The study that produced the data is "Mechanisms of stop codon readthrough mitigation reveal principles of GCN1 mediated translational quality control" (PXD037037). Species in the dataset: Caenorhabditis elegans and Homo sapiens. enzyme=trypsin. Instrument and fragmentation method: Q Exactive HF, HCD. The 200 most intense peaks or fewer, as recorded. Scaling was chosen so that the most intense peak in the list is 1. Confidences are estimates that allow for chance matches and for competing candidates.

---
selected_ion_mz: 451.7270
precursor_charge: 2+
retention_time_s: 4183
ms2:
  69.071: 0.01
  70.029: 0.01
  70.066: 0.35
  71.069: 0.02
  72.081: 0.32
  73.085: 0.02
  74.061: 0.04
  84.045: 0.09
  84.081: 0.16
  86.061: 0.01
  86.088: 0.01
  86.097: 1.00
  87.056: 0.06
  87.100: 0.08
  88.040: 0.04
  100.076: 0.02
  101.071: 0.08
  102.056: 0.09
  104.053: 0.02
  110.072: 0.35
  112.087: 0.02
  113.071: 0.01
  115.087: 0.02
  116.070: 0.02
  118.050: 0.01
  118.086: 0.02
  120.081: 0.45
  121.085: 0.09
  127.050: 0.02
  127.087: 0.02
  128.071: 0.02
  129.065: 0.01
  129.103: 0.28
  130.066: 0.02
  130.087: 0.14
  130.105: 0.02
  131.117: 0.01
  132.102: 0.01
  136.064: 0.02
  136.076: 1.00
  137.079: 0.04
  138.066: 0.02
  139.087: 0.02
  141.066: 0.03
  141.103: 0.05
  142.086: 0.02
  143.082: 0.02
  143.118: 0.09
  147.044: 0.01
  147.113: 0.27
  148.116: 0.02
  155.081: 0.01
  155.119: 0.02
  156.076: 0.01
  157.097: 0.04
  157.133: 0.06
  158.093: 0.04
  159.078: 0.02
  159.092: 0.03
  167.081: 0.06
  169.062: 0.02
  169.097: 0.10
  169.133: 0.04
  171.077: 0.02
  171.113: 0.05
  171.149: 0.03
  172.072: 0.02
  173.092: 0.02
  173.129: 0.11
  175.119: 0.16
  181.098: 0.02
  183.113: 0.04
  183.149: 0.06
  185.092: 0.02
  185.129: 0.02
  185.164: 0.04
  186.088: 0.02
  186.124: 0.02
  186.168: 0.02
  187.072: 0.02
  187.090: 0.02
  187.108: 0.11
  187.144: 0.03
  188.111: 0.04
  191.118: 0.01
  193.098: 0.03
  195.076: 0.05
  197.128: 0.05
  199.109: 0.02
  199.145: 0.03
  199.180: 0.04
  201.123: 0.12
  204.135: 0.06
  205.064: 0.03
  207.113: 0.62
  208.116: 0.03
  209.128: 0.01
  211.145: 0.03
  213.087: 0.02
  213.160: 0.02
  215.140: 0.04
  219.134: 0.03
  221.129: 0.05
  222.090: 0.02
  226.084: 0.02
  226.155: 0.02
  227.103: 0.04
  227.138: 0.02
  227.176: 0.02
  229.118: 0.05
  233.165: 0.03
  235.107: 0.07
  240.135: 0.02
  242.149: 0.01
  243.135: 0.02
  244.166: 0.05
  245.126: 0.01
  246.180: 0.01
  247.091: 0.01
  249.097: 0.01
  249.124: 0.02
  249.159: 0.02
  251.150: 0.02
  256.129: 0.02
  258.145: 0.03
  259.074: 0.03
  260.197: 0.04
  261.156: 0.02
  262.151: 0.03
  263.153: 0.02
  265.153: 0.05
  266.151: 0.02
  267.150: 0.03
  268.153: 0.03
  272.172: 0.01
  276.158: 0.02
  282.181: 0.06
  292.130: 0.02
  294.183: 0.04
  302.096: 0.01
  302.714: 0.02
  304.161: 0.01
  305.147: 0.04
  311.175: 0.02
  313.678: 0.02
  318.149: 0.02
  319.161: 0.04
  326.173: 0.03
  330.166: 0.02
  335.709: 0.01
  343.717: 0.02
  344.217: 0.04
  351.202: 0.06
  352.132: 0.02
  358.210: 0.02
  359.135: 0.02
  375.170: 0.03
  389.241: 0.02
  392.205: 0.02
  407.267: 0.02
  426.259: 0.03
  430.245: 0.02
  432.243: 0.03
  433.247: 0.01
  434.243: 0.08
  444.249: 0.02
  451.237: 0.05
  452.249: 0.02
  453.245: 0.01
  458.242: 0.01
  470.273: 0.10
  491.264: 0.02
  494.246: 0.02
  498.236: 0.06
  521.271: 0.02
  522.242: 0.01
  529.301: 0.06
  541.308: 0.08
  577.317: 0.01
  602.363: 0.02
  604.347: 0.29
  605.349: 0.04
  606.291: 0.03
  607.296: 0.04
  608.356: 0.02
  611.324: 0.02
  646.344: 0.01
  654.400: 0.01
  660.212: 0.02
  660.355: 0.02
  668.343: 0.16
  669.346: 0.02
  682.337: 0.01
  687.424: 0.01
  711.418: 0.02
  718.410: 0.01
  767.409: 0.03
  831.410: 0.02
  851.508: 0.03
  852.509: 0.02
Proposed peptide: AYGIM(+15.99)GFK - 0.99
Mods: oxidation on M5
Intensity explained: 47%
Protein match: Carboxylesterase type B domain-containing protein (cest-25, Q9BL43)
Species: Caenorhabditis elegans
Precursor neutral mass: 901.439 Da
Fragment annotation: Imm-Y (136.076) | Imm-L/I (86.097) | a2+ (207.113) | Imm-F (120.081) | y6-CH4SO+ (604.347) | y1-H2O+ (129.103) | y1+ (147.113) | y6+ (668.343) | Imm-K-NH3 (84.081) | y1-NH3+ (130.087) | Imm-F isotope (121.085) | internal GI-CO (143.118) | Imm-L/I isotope (87.100) | b2+ (235.107) | y3+ (351.202) | y4+ (498.236) | internal GI (171.113) | y2+ (294.183) | Imm-Y isotope (137.079) | y6-CH4SO+ isotope (605.349) | y7-CH4SO+ (767.409) | a2+ isotope (208.116) | internal M(+15.99)G (205.064) | internal GIM(+15.99)G (375.170) | b3+ (292.130) | Imm-M (104.053) | y6+ isotope (669.346) | y5+ (611.324) | y1-H2O+ isotope (130.105) | internal GIM(+15.99) (318.149) | y1+ isotope (148.116) | internal M(+15.99)GF (352.132) | y7+ (831.410)